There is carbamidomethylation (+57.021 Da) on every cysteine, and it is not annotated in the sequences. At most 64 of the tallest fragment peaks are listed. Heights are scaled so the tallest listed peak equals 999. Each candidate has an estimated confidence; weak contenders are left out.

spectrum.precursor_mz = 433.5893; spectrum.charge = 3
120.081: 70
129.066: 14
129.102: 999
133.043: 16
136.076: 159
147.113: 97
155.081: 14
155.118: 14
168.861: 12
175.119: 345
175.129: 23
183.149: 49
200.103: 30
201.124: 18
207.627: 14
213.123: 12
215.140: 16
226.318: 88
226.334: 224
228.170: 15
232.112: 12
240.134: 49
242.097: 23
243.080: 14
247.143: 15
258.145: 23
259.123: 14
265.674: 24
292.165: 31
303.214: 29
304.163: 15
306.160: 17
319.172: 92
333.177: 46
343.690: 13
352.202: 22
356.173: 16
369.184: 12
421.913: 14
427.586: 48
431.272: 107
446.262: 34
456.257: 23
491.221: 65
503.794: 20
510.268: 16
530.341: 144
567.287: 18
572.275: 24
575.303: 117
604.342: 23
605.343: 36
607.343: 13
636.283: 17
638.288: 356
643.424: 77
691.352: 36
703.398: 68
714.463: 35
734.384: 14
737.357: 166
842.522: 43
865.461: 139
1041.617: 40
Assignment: EKAQQALVQKR - 99%
Modified residues: none
Chemical formula: C55H99N19O17
Calculated mass: 1297.7466 Da
Matched intensity: 23%
Bond coverage: 8 of 10
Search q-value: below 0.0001
Neutral mass: 1297.746 Da
Fragment assignments: y1 (175.119) | y4 (530.341) | y3 (431.272) | y5 (643.424) | b2-H2O (240.134) | parent-H2O³⁺ (427.586) | y7 (842.522) | y9 (1041.617) | y6 (714.463) | y2 (303.214) | y4²⁺ (265.674) | int. KAQQ (456.257) | b2 (258.145) | b5-H2O (567.287) | y3-NH3²⁺ (207.627)

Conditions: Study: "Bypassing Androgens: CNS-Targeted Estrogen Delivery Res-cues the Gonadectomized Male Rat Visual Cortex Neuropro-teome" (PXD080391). Organism(s): Rattus norvegicus. Conditions of this sample: strain: Brown Norway; material: visual cortex. Digest: trypsin. The data come from Orbitrap Exploris 480.